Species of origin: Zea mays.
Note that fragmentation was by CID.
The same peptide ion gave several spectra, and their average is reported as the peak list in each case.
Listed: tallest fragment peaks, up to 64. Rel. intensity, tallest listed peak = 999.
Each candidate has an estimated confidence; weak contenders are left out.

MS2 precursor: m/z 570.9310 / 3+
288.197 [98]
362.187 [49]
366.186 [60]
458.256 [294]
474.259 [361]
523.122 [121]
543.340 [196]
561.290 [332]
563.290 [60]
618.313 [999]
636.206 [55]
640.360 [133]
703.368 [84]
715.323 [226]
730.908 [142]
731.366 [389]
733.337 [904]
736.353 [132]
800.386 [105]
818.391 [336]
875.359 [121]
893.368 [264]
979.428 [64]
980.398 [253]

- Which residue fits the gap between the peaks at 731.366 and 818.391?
  The two peaks differ by 87.025; this matches serine (S), residue mass 87.032.

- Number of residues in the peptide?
  15 residues long.

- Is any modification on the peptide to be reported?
  Yes. The peptide carries the following: carbamidomethylation on C6 and carbamidomethylation on C8.

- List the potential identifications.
  * KTDLLC(+57.02)SC(+57.02)DGSGEIR, probability 99%

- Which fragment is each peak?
  - 288.197: y2
- 366.186: b6^2
- 458.256: b4
- 474.259: y4
- 523.122: internal-C(+57.02)SC(+57.02)D
- 561.290: y5
- 618.313: y6
- 703.368: a6
- 715.323: y7-H2O
- 731.366: b6
- 733.337: y7
- 800.386: b7-H2O
- 818.391: b7
- 875.359: y8-H2O
- 893.368: y8
- 980.398: y9

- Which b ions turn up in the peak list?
  b4, b6 and b7.

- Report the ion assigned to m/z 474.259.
  m/z 474.259 is y4: the last 4 residues (GEIR), charge 1+.